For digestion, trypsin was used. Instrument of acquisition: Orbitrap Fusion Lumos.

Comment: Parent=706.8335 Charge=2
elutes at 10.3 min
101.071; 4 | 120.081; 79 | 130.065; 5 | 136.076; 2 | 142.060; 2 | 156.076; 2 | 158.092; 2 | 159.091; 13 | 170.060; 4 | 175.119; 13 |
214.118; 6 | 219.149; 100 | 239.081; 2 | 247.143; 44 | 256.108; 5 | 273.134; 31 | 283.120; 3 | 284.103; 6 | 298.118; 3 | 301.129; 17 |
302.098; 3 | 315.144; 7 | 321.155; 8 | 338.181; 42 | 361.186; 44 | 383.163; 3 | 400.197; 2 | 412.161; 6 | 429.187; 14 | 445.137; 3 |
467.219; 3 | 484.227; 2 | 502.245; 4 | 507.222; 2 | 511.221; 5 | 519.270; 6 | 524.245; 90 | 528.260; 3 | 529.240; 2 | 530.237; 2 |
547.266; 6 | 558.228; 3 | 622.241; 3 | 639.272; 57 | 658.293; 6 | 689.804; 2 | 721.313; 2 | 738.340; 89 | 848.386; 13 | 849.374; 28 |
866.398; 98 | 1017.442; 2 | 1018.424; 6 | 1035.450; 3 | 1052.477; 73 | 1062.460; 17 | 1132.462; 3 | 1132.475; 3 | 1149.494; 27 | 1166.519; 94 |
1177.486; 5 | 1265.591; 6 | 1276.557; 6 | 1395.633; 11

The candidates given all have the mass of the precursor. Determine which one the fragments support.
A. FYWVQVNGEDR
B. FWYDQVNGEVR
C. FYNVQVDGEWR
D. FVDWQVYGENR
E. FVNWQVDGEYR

The answer is E, FVNWQVDGEYR.

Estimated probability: 99%
Peak assignments: 101.071 -> Imm-Q, 120.081 -> Imm-F, 136.076 -> Imm-Y, 158.092 -> y1-NH3, 159.091 -> Imm-W, 175.119 -> y1, 214.118 -> internal VN, 219.149 -> a2, 247.143 -> b2, 273.134 -> internal NW-CO, 301.129 -> internal NW, 302.098 -> internal DGE, 315.144 -> internal WQ, 321.155 -> y2-NH3, 338.181 -> y2, 361.186 -> b3, 400.197 -> internal VNW, 429.187 -> internal NWQ, 467.219 -> y3, 507.222 -> y4-NH3, 519.270 -> a4, 524.245 -> y4, 529.240 -> internal WQVD, 530.237 -> b4-NH3, 547.266 -> b4, 622.241 -> y5-NH3, 639.272 -> y5, 658.293 -> b5-NH3, 721.313 -> y6-NH3, 738.340 -> y6, 848.386 -> y7-H2O, 849.374 -> y7-NH3, 866.398 -> y7, 1035.450 -> y8-NH3, 1052.477 -> y8, 1149.494 -> y9-NH3, 1166.519 -> y9, 1265.591 -> y10